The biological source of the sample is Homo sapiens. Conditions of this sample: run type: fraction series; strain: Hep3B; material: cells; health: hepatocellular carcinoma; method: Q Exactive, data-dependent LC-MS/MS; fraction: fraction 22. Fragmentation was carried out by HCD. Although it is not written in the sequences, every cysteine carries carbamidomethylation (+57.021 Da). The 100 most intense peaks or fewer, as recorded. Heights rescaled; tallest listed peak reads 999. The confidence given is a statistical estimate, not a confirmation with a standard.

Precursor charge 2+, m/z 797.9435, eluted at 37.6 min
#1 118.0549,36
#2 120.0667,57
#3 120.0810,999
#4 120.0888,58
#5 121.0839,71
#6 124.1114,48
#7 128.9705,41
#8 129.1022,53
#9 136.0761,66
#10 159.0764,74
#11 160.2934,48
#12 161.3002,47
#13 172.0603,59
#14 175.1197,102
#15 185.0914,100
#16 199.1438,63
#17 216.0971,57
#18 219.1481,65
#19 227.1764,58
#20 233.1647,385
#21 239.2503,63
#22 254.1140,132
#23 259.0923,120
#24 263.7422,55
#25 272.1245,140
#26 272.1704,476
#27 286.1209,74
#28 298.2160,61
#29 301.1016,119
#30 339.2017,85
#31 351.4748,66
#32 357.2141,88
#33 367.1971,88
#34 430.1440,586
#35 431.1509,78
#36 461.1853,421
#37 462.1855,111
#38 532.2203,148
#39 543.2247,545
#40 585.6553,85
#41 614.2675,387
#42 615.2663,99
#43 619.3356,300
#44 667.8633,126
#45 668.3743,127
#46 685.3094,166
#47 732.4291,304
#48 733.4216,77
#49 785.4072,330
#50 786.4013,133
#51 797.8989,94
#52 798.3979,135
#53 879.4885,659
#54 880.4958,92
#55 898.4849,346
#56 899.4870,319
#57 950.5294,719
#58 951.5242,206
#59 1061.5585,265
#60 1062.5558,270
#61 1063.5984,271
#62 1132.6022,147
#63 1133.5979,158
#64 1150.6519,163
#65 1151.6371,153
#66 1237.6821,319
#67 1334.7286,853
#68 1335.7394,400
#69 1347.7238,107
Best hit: FIPSSIAFLTTLER
Chance of being right: 0.99
Close rivals: none
Modifications: none
Molecular formula: C75H119N17O21
Theoretical neutral mass: 1593.8766 Da
Bond coverage: 9 of 13
Order not fixed by the main ion series: F1-I2, T10-E13
Assignments: 175.1197 y1, 619.3356 y5, 732.4291 y6, 879.4885 y7, 950.5294 y8, 1063.5984 y9, 1150.6519 y10, 1237.6821 y11, 1334.7286 y12, 667.8633 y12^2+, 1133.5979 y10-NH3, 233.1647 a2, 185.0914 PS internal, 254.1140 PSS-H2O internal, 272.1245 PSS internal, 120.0810 F immonium, 121.0839 F immonium isotope, 880.4958 y7 isotope, 951.5242 y8 isotope, 1335.7394 y12 isotope